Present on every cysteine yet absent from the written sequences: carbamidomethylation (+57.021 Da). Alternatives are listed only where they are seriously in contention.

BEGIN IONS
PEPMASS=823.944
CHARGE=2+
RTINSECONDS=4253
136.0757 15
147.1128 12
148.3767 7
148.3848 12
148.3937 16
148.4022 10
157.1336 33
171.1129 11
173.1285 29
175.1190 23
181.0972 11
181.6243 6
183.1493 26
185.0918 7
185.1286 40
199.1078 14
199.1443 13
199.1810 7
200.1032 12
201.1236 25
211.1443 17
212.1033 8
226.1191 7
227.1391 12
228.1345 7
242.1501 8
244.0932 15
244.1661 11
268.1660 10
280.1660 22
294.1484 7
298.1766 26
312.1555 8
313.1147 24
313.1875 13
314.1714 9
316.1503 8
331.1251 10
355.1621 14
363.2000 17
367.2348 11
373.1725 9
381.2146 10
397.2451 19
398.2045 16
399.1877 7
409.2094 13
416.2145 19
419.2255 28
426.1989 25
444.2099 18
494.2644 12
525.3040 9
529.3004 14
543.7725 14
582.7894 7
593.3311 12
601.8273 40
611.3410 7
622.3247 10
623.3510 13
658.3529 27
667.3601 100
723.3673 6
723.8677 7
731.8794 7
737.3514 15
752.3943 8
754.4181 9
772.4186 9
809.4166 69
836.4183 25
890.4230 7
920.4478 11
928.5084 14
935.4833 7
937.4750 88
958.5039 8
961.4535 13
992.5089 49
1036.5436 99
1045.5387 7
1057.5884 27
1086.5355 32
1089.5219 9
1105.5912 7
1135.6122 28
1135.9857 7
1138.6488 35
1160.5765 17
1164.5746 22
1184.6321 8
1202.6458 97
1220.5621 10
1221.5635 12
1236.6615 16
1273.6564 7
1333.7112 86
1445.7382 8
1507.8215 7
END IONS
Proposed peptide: ALEPTVVQGEFITSR 99%
Mods: none
Bonds covered: 11 of 14
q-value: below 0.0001
From protein: DNA polymerase subunit gamma-1 (Polg, A0A9J7FQS9)
Organism: Cricetulus griseus
Neutral mass: 1645.873 Da
Order not shown by the fragments: A1-L2, F11-I12, T13-S14
Peak identities: 157.13 -> a2, 175.12 -> y1, 185.13 -> b2, 280.17 -> int PTV-H2O, 298.18 -> int PTV, 314.17 -> b3, 363.20 -> y3, 397.25 -> int PTVV, 494.26 -> b5-H2O, 525.30 -> int PTVVQ, 593.33 -> b6-H2O, 611.34 -> b6, 623.35 -> y5, 658.35 -> y12-H2O++, 667.36 -> y12++, 723.37 -> y13-NH3++, 723.87 -> y13-NH3++ iso1, 731.88 -> y13++, 752.39 -> y6, 809.42 -> y7, 920.45 -> y8-NH3, 937.48 -> y8, 1036.54 -> y9, 1135.61 -> y10, 1236.66 -> y11, 1333.71 -> y12, 1445.74 -> y13-NH3

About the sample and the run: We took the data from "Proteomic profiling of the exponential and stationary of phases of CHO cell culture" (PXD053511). organism=Cricetulus griseus. The sample: strain: CHO-K1GS (non-antibody producing); material: cell pellet; medium: CD FortiCHO with 4 mM L-glutamine; treatment: cycloheximide before harvest; dose: 100 µg/ml for 5 min; time: 96 h (exponential phase). Protease: trypsin. Peptides were fragmented with HCD and the spectra were recorded on Orbitrap Eclipse.